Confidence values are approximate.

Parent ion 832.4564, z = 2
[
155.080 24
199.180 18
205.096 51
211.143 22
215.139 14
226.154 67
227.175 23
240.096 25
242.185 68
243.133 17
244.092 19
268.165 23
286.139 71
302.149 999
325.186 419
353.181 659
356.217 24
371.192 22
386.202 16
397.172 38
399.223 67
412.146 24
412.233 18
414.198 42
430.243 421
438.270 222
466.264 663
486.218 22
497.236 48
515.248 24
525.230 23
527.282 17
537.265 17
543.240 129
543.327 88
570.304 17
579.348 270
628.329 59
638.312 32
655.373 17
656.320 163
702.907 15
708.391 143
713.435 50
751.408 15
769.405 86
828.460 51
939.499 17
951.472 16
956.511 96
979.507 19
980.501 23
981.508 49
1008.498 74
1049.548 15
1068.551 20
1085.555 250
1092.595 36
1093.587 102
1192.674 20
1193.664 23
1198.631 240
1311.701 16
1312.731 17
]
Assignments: 286.139 (int(DLG)); 399.223 (int(LDLG)); 466.264 (y4); 579.348 (y5); 1085.555 (b12); 1198.631 (b13)
Proposed peptide: VLDLGCGSGLLGITAFK - 0.60; else something unlisted - 0.40

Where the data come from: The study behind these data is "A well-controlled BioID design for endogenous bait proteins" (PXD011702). Material from Homo sapiens was analysed. The peptides come from proteins digested with trypsin. Mass spectrometer: Q Exactive. Multiply charged fragments may be listed at their singly charged m/z, since the data were charge-deconvoluted.